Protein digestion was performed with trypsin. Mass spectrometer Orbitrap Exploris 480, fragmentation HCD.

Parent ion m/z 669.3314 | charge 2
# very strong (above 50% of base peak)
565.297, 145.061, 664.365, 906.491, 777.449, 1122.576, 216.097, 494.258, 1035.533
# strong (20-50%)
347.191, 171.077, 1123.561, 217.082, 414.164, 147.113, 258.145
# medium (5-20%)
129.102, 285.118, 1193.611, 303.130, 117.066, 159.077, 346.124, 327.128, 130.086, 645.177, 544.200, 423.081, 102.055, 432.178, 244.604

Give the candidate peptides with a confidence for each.
SGASEELVAFAEK (confidence 0.99)

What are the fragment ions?
102.055 → immonium E
117.066 → a2
129.102 → y1-H2O
130.086 → y1-NH3
145.061 → b2
147.113 → y1
159.077 → internal AS
216.097 → b3
217.082 → internal SE
258.145 → y2-H2O
285.118 → b4-H2O
303.130 → b4
346.124 → internal SEE
347.191 → y3
414.164 → b5-H2O
432.178 → b5
494.258 → y4
565.297 → y5
664.365 → y6
777.449 → y7
906.491 → y8
1035.533 → y9
1122.576 → y10
1193.611 → y11

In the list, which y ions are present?
y1, y3, y4, y5, y6, y7, y8, y9, y10 and y11.

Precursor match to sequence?
Theoretical m/z 669.3328; mass error -2.1 ppm.